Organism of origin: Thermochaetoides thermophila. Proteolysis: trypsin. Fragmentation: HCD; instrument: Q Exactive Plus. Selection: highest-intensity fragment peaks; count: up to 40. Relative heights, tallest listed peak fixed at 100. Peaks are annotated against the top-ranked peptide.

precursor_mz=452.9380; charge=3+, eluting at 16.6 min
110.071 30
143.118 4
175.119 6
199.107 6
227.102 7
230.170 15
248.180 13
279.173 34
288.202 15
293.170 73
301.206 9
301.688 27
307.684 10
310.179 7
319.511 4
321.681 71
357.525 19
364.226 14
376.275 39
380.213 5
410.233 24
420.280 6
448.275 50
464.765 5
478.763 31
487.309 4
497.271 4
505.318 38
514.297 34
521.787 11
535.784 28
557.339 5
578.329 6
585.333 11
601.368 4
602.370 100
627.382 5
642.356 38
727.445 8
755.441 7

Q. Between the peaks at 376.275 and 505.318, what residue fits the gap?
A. The difference is 129.043, which corresponds to glutamate (E), residue mass 129.043.

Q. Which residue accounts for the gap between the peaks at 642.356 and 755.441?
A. With a residue mass of 113.084, leucine or isoleucine (L/I) matches the gap of 113.085.

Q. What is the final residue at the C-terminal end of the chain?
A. That is lysine (K).

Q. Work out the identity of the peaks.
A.
376.275 y(1) +K[TMT6plex]
505.318 y(2) +E
602.370 y(3) +P
301.688 y(3)++
301.206 b(1) +[TMT6plex]-A
448.275 b(2) +F
585.333 b(3) +H
293.170 b(3)++
642.356 b(4) +G
321.681 b(4)++
755.441 b(5) +L
487.309 y(2)-H2O
420.280 a(2)
557.339 a(3)
727.445 a(5)
199.107 PE-CO internal
227.102 PE internal
110.071 Imm-H
230.170 whole tag

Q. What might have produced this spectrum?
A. [TMT6plex]-AFHGLPEK[TMT6plex]
Confidence in the match: 99%